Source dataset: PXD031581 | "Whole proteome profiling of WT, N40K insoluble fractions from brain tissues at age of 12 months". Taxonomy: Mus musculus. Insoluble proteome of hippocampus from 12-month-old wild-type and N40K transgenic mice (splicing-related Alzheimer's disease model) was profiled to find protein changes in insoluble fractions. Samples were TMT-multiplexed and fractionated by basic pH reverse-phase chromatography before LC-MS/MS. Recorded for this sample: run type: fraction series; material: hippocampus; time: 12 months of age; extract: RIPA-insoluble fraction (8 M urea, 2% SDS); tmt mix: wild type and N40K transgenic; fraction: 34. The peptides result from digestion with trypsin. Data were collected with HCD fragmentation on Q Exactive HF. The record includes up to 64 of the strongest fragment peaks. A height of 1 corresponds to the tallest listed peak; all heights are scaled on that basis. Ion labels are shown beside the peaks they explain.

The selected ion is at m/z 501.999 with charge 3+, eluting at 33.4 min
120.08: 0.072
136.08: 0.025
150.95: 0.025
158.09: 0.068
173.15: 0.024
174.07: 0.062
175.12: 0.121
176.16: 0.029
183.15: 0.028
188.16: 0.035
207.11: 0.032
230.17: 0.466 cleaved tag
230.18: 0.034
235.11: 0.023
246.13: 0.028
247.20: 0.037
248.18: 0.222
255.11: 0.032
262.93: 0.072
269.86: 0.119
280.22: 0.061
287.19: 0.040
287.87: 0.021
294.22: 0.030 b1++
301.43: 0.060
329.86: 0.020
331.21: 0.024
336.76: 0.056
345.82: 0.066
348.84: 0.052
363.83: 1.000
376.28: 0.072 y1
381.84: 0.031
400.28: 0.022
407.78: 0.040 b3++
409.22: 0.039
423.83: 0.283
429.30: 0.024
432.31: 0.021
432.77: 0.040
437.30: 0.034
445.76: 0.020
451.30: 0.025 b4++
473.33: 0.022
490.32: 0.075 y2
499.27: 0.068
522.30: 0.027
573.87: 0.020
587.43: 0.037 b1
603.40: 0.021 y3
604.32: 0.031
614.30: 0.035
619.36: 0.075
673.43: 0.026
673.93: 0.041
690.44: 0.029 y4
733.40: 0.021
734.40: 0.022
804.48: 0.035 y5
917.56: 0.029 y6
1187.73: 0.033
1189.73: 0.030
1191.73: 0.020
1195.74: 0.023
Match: (tmt)-K(tmt)INSLNK(tmt)
Chance of being right: 90%
Molecular formula: C59[13C]12H125N14[15N]3O17; Calculated mass: 1502.9753 Da; Cleavages seen: 6 of 6; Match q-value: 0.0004; Source protein: KIF-binding protein (Kifbp, Q6ZPU9); Residues: 501-507; Taxon: Mus musculus; Neutral mass: 1502.975 Da; Order taken from the database: none